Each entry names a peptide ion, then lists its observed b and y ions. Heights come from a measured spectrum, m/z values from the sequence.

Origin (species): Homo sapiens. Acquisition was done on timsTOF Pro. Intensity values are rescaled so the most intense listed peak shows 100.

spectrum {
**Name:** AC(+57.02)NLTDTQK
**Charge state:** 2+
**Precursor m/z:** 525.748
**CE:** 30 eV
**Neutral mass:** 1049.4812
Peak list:
(232.08, 82) b2
(491.25, 36) y4
(592.29, 64) y5
(705.38, 26) y6
(776.32, 25) b7
(819.42, 100) y7
(979.45, 22) y8
}

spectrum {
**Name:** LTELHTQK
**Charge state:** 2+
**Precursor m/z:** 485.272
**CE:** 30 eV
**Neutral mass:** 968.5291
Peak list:
(376.22, 31) y3
(513.28, 77) y4
(594.32, 67) b5
(626.36, 100) y5
(755.40, 55) y6
(856.45, 98) y7
}

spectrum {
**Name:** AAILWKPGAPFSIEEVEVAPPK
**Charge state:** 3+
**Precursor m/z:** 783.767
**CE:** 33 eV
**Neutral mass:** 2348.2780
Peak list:
(256.17, 70) b3
(341.22, 55) y3
(369.25, 46) b4
(412.26, 60) y4
(499.26, 71) y9 2+
(511.32, 50) y5
(555.33, 100) b5
(620.35, 46) b12 2+
(640.37, 36) y6
(676.89, 37) b13 2+
(683.42, 45) b6
(721.38, 69) y13 2+
(739.43, 24) y7
(741.41, 40) b14 2+
(785.41, 53) y15 2+
(833.94, 45) y16 2+
(837.50, 28) b8
(868.48, 57) y8
(897.99, 43) y17 2+
(908.54, 42) b9
(919.99, 44) b17 2+
(969.52, 36) b18 2+
(991.03, 69) y18 2+
(997.52, 29) y9
(1005.04, 62) b19 2+
(1047.57, 38) y19 2+
(1104.11, 43) y20 2+
(1110.60, 21) y10
(1152.66, 49) b11
(1197.64, 73) y11
}

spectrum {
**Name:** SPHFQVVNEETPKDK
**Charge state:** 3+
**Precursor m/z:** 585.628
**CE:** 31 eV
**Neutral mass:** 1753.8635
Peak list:
(262.14, 51) y2
(322.15, 51) b3
(348.68, 75) b6 2+
(359.19, 48) y6 2+
(390.23, 12) y3
(469.22, 45) b4
(480.74, 55) y8 2+
(487.29, 91) y4
(519.75, 91) b9 2+
(588.34, 36) y5
(597.28, 67) b5
(696.35, 100) b6
(717.37, 45) y12 2+
(717.38, 84) y6
(795.41, 52) b7
(846.42, 53) y7
(909.46, 43) b8
(960.46, 46) y8
}

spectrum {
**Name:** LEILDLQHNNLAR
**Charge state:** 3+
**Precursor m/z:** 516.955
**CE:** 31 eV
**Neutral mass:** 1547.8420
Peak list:
(243.13, 32) b2
(359.24, 29) y3
(362.70, 47) y6 2+
(473.28, 37) y4
(483.27, 40) y8 2+
(540.78, 51) y9 2+
(587.33, 35) y5
(597.32, 39) y10 2+
(653.86, 50) y11 2+
(724.38, 100) y6
(852.44, 23) y7
(965.53, 30) y8
(1080.55, 42) y9
}

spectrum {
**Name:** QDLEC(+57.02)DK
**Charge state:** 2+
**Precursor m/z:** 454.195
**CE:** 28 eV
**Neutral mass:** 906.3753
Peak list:
(422.17, 58) y3
(551.21, 98) y4
(664.30, 100) y5
(761.28, 6) b6
(779.32, 68) y6
}

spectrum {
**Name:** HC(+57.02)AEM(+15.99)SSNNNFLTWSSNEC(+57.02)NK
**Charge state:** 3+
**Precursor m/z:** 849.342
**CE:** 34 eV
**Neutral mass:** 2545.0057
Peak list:
(550.23, 35) y4
(645.21, 41) b5
(664.27, 23) y5
(711.28, 100) b12 2+
(751.30, 82) y6
(819.28, 40) b7
(838.34, 68) y7
(1024.42, 46) y8
(1047.36, 33) b9
(1125.46, 49) y9
(1161.40, 46) b10
(1385.62, 76) y11
}

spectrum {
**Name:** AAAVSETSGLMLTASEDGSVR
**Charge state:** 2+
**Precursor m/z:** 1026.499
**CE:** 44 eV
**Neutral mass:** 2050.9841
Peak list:
(313.19, 69) b4
(361.22, 50) y3
(529.26, 56) b6
(533.27, 44) y5
(630.31, 42) b7
(662.31, 60) y6
(717.34, 73) b8
(749.34, 48) y7
(820.38, 36) y8
(887.45, 100) b10
(921.43, 57) y9
(1018.49, 67) b11
(1034.51, 80) y10
(1131.57, 91) b12
(1165.55, 63) y11
(1335.66, 59) y13
(1422.69, 56) y14
}

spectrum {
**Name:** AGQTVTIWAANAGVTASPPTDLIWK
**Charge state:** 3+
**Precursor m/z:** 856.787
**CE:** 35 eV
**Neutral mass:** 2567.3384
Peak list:
(333.19, 63) y2
(446.28, 48) y3
(457.24, 59) b5
(485.27, 100) y8 2+
(528.79, 76) y9 2+
(558.29, 53) b6
(671.37, 45) b7
(775.43, 27) y6
(856.45, 83) y17 2+
(857.45, 61) b8
(872.49, 29) y7
(928.49, 50) b9
(949.49, 46) y18 2+
(969.54, 71) y8
(999.53, 56) b10
(1056.56, 42) y20 2+
(1056.57, 32) y9
(1113.57, 20) b11
(1127.61, 67) y10
(1228.66, 38) y11
(1241.63, 28) b13
(1340.70, 13) b14
(1384.75, 77) y13
}

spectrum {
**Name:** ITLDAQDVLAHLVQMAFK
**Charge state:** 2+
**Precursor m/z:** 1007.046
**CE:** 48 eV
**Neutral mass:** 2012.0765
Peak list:
(443.25, 67) b4
(514.29, 35) b5
(624.32, 49) y5
(642.35, 29) b6
(723.39, 58) y6
(757.37, 87) b7
(836.47, 100) y7
(856.44, 40) b8
(969.53, 17) b9
(973.53, 60) y8
(1040.56, 43) b10
(1044.57, 39) y9
(1157.65, 46) y10
(1371.75, 46) y12
(1389.77, 24) b13
(1499.80, 16) y13
}

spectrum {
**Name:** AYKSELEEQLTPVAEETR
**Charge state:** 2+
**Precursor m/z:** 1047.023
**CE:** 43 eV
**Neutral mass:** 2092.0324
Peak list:
(405.21, 50) y3
(450.23, 100) b4
(605.29, 72) y5
(692.36, 58) b6
(801.41, 32) y7
(821.40, 66) b7
(902.46, 17) y8
(950.45, 13) b8
(1015.54, 31) y9
(1143.60, 31) y10
(1191.59, 33) b10
(1401.69, 26) y12
}

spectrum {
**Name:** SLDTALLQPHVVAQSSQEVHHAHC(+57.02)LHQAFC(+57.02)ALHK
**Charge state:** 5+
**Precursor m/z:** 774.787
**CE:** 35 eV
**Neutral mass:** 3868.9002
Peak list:
(316.15, 34) b3
(397.26, 47) y3
(488.24, 27) b5
(601.32, 27) b6
(761.36, 17) y12 2+
(775.39, 10) y6
(796.88, 47) y13 2+
(842.46, 22) b8
(846.43, 23) y7
(865.41, 100) y14 2+
(933.94, 16) y15 2+
(1111.55, 42) y9
(1348.14, 27) y23 2+
(1514.73, 38) y26 2+
}

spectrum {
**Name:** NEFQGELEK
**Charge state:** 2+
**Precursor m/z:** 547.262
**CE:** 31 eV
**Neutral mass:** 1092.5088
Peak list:
(244.09, 35) b2
(389.24, 55) y3
(391.16, 35) b3
(518.28, 30) y4
(575.30, 48) y5
(576.24, 26) b5
(703.36, 100) y6
(818.37, 27) b7
(850.43, 94) y7
}